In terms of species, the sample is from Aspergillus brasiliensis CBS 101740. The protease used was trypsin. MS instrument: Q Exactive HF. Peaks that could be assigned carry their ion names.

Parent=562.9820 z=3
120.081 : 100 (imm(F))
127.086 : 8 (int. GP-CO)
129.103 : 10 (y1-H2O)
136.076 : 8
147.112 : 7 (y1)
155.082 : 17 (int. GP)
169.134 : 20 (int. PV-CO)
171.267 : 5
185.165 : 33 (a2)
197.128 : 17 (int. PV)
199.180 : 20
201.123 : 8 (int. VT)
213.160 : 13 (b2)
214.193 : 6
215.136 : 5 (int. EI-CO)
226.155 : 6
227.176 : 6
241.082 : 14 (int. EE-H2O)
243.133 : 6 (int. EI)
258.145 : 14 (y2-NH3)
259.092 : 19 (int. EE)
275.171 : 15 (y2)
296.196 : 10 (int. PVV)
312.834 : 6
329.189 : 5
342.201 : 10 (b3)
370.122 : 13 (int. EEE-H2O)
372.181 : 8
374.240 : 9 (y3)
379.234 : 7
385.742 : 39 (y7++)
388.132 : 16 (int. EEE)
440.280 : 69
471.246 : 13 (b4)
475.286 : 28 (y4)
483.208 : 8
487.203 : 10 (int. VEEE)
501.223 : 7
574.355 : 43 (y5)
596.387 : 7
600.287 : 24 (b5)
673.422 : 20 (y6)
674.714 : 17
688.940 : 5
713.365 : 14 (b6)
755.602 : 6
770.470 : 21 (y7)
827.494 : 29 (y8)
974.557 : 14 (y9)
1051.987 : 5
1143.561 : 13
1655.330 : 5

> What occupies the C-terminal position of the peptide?
Lysine, written K.

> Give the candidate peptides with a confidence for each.
IVEEEIFGPVVTVQK
Confidence: 99%
Also possible: n/a

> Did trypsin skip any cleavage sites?
The peptide contains none.